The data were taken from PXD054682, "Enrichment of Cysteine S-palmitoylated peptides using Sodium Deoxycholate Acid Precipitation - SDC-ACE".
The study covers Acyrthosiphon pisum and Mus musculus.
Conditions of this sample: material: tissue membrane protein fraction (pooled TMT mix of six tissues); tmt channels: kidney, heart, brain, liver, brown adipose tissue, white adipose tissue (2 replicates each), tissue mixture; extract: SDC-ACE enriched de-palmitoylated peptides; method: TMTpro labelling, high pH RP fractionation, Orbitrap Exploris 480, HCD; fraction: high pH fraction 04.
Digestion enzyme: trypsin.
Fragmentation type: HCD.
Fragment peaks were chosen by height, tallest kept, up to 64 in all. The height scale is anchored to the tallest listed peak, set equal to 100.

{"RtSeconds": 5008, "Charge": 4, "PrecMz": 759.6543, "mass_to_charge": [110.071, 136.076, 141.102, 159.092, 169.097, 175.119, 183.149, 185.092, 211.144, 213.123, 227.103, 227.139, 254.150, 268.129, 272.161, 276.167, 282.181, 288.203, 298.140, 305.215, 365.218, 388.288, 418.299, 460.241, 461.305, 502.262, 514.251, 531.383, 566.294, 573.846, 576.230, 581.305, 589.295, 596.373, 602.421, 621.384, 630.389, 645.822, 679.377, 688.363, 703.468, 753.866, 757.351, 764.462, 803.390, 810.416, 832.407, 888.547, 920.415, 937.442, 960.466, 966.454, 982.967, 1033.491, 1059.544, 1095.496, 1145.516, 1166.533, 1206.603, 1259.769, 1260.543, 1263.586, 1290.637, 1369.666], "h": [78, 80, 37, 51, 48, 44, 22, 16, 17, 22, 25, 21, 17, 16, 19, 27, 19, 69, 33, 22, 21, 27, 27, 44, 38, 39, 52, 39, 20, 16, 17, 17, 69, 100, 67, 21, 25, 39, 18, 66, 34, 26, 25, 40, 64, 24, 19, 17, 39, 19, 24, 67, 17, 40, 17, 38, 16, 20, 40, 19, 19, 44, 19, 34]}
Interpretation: YK(+304.21)PAPLATLPSTLDPAEYDVSPETR, 0.99
Chemical formula: C131[13C]7H216N30[15N]2O44
Theoretical neutral mass: 3034.5824 Da
Precursor mass error: +1.9 ppm
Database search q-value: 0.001
Protein's organism: Mus musculus
Observed mass: 3034.588 Da
Assigned peaks: 175.12 -> y(1)+; 276.17 -> y(2)+; 502.26 -> y(4)+; 589.30 -> y(5)+; 688.36 -> y(6)+; 803.39 -> y(7)+; 966.45 -> y(8)+; 1095.50 -> y(9)+; 1166.53 -> y(10)+; 1263.59 -> y(11)+; 596.37 -> b(2)+; 764.46 -> b(4)+; 573.85 -> b(8)++; 1259.77 -> b(9)+; 630.39 -> b(9)++; 621.38 -> b(9)-H2O++; 282.18 -> int(APL); 298.14 -> int(PAE); 514.25 -> int(PSTLD); 576.23 -> int(PAEYD); 136.08 -> immonium Y; 305.22 -> intact tag